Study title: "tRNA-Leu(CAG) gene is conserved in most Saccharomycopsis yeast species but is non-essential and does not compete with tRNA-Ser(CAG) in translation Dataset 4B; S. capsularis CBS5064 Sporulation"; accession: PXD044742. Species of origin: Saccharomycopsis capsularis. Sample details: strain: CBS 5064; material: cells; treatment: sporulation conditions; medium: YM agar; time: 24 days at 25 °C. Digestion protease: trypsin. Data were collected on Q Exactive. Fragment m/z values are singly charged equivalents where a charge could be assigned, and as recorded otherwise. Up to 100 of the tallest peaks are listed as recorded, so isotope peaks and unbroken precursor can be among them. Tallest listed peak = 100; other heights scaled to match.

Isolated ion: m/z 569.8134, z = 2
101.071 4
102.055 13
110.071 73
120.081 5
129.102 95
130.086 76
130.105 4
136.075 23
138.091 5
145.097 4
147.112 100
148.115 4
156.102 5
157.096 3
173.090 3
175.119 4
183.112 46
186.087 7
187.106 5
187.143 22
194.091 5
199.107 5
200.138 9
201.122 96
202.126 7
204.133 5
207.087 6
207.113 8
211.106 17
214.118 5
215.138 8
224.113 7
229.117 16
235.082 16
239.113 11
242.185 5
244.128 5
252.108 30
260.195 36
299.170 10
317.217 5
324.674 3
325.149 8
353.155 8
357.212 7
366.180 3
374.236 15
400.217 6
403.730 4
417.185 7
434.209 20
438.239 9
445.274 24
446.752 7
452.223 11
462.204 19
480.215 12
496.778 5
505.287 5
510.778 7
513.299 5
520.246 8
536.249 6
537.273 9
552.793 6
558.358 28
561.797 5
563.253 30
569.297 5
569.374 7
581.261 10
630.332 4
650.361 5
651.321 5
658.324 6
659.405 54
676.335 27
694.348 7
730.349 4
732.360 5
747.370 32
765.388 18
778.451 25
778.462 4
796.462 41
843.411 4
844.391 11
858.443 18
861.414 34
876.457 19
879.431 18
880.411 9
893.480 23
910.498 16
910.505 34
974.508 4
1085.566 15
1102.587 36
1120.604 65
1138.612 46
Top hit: EVNHTLANLK
Match probability: 0.99
Mods: none; Chemical formula: C49H83N15O16; Precursor error: -1.7 ppm; Bonds covered: 9 of 9; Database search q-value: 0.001; Protein: Alternative oxidase (DASC09_029440, A0AAV5QLL4); Position in protein: 343-352
Peaks accounted for: 147.112: y1; 260.195: y2; 374.236: y3; 445.274: y4; 558.358: y5; 659.405: y6; 796.462: y7; 910.505: y8; 505.287: y9 2+; 229.117: b2; 480.215: b4; 581.261: b5; 694.348: b6; 765.388: b7; 879.431: b8; 129.102: y1-H2O; 130.086: y1-NH3; 242.185: y2-H2O; 357.212: y3-NH3; 778.451: y7-H2O; 893.480: y8-NH3; 446.752: y8-H2O 2+; 496.778: y9-NH3 2+; 211.106: b2-H2O; 325.149: b3-H2O; 462.204: b4-H2O; 563.253: b5-H2O; 676.335: b6-H2O; 747.370: b7-H2O; 861.414: b8-H2O; 974.508: b9-H2O; 102.055: a1; 201.122: a2; 452.223: a4; 1138.612: precursor; 186.087: internal AN; 187.143: internal TL-CO; 214.118: internal VN; 215.138: internal TL; 224.113: internal NH-CO; 239.113: internal HT; 252.108: internal NH; 299.170: internal LAN; 353.155: internal NHT; 400.217: internal TLAN; 110.071: H immonium; 130.105: y1-H2O isotope; 148.115: y1 isotope; 202.126: a2 isotope